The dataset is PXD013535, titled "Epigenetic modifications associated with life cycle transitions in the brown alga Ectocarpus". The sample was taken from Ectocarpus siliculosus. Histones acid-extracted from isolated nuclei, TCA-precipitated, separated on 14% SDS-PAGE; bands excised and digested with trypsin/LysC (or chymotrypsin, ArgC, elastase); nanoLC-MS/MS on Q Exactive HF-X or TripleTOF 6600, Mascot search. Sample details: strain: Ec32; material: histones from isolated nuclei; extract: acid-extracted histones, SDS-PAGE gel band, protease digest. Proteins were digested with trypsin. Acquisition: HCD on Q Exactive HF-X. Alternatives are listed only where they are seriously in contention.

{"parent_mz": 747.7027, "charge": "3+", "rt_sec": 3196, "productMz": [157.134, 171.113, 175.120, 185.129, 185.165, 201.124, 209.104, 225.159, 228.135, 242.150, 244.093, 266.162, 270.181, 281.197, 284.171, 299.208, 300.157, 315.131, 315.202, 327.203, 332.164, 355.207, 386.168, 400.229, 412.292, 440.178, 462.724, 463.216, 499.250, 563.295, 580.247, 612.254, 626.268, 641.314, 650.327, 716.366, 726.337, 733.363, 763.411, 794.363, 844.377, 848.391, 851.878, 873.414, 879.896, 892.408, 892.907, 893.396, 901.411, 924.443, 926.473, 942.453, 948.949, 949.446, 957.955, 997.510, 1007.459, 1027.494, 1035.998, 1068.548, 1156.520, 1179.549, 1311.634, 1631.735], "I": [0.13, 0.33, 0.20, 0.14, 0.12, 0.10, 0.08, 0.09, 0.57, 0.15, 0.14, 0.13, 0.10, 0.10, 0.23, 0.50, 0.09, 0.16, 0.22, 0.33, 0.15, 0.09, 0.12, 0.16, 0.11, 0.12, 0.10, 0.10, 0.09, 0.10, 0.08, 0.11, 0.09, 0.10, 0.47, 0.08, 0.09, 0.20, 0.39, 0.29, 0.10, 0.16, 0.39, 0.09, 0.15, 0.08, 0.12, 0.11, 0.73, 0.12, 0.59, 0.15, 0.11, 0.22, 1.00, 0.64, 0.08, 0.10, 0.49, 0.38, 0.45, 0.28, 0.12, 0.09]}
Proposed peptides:
  GLGVIVDTYRNEEYYNAHK [0.90]
Elemental formula: C100H149N27O32
Error: +0.0 ppm
Explained intensity: 44%
Bonds covered: 8 of 18
Source protein: L-type lectin-like domain-containing protein (Esi_0227_0052, D7FS50)
Protein positions: 165-183
Stretches of unproven order: G1-L2, T8-N16, H18-K19
Fragment annotation: {"171.113": "b2", "209.104": "internal-AH", "228.135": "b3", "244.093": "internal-NE", "266.162": "y2-H2O", "270.181": "internal-LGV", "284.171": "y2", "299.208": "a4", "327.203": "b4", "355.207": "y3", "794.363": "y12^2+", "851.878": "y13^2+", "892.408": "y14-H2O^2+", "892.907": "y14-H2O^2+ M+1", "901.411": "y14^2+", "948.949": "y15-H2O^2+", "949.446": "y15-NH3^2+", "957.955": "y15^2+", "1027.494": "y17-NH3^2+", "1035.998": "y17^2+"}